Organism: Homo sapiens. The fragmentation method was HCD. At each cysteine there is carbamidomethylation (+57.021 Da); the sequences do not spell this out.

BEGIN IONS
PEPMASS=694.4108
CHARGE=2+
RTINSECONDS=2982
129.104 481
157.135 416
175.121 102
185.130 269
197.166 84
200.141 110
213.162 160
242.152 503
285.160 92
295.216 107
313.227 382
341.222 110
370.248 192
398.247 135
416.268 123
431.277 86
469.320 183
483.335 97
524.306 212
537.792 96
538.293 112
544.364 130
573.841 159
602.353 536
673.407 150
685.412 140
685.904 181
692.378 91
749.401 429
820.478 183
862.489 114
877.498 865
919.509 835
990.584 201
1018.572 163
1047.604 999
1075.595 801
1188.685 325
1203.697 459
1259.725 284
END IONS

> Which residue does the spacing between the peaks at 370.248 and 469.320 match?
The residue matching the gap of 99.072 is valine (V), residue mass 99.068.

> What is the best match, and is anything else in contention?
KAIGVGLGFELQR, 99%

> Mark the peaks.
175.12: y1+ +R; 416.27: y3+ +LQ; 692.38: y5+ +FE; 749.40: y6+ +G; 862.49: y7+ +L; 919.51: y8+ +G; 1018.57: y9+ +V; 1075.60: y10+ +G; 1188.69: y11+ +I; 1259.73: y12+ +A; 200.14: b2+ +KA; 313.23: b3+ +I; 370.25: b4+ +G; 469.32: b5+ +V; 295.22: b3-H2O+; 685.41: p-H2O++; 685.90: p-NH3++; 157.14: int AI-CO; 185.13: int AI; 242.15: int LQ; 341.22: int AIGV

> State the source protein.
L-aminoadipate-semialdehyde dehydrogenase-phosphopantetheinyl transferase (AASDHPPT, Q9NRN7), residues 185 to 197.